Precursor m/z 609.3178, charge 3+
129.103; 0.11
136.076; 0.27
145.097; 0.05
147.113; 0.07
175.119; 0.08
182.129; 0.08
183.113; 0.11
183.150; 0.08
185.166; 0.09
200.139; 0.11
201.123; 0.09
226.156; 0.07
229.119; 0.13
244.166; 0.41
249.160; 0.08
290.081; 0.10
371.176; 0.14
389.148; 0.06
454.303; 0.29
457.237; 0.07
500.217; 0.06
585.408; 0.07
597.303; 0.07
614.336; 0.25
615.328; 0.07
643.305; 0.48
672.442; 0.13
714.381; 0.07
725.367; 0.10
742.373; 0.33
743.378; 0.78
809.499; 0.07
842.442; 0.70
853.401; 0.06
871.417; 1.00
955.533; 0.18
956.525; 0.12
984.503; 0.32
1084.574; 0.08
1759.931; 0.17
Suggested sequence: KGAAEGEVEIVEC[Carbamidomethyl]PLPK 98%
Elemental formula: C79H132N20O27S
Theoretical neutral mass: 1824.9292 Da
Precursor error: +1.3 ppm
Matched intensity: 79%
Measured neutral mass: 1824.932 Da
What each peak is: 147.113 y(1); 244.166 y(2); 454.303 y(4); 614.336 y(5); 743.378 y(6); 842.442 y(7); 955.533 y(8); 1084.574 y(9); 457.237 b(5); 643.305 b(7); 742.373 b(8); 871.417 b(9); 984.503 b(10); 129.103 y(1)-H2O; 226.156 y(2)-H2O; 597.303 y(5)-NH3; 725.367 y(6)-H2O; 853.401 b(9)-H2O; 714.381 a(8); 201.123 int. EV-CO; 229.119 int. EV; 290.081 int. EC[Carbamidomethyl]; 371.176 int. C[Carbamidomethyl]PL; 389.148 int. VEC[Carbamidomethyl]; 500.217 int. EC[Carbamidomethyl]PL

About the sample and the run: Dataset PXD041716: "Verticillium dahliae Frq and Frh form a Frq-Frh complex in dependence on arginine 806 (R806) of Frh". This sample is of Verticillium dahliae JR2 origin. Conditions of this sample: strain: JR2; material: mycelium; medium: simulated xylem medium; time: 2 days; extract: GFP pull-down eluate. The digest was prepared with trypsin. Source instrument: Q Exactive HF. Peaks come from MaxQuant's processed lists, in which most multiply charged fragments are given as 1+.